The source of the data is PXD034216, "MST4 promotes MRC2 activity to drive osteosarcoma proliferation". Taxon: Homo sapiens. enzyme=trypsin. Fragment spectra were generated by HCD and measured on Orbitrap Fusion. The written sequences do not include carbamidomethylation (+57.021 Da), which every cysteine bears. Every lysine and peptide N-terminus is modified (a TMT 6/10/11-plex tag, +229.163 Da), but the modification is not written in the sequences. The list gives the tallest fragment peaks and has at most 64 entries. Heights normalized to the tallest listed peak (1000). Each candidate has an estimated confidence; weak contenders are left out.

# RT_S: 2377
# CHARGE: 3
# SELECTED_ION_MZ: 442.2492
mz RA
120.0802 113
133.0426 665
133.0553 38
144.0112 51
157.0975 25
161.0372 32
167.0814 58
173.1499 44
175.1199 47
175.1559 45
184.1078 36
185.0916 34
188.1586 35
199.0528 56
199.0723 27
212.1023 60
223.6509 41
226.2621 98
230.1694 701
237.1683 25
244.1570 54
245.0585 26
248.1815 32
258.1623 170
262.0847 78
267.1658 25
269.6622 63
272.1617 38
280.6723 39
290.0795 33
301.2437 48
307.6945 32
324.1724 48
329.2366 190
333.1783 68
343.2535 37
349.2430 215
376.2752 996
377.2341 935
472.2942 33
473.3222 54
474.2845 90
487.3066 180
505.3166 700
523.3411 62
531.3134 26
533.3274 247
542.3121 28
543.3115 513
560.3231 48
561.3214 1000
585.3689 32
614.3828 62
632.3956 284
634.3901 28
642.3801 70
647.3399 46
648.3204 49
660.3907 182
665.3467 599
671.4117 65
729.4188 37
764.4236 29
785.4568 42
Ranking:
- FPSVCEK	99%
PTMs: only the fixed ones | Mass error: -0.4 ppm | Share of listed intensity explained: 81% | Bond coverage: 6 of 6 | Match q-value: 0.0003 | Protein: Myoferlin (MYOF, Q9NZM1) | Residues: 431-437 | Neutral mass: 1323.726 Da
Peaks accounted for: 120.0802 imm F, 133.0426 imm C(cam), 157.0975 int. PS-CO, 167.0814 int. PS-H2O, 185.0916 int. PS, 230.1694 cleaved tag, 244.1570 y2-H2O++, 262.0847 int. CE-CO, 290.0795 int. CE, 324.1724 y3-H2O++, 333.1783 y3++, 349.2430 a1, 376.2752 y1, 377.2341 b1, 474.2845 b2, 487.3066 y2-H2O, 505.3166 y2, 533.3274 a3, 543.3115 b3-H2O, 561.3214 b3, 632.3956 a4, 642.3801 b4-H2O, 647.3399 y3-H2O, 648.3204 y3-NH3, 660.3907 b4, 665.3467 y3, 764.4236 y4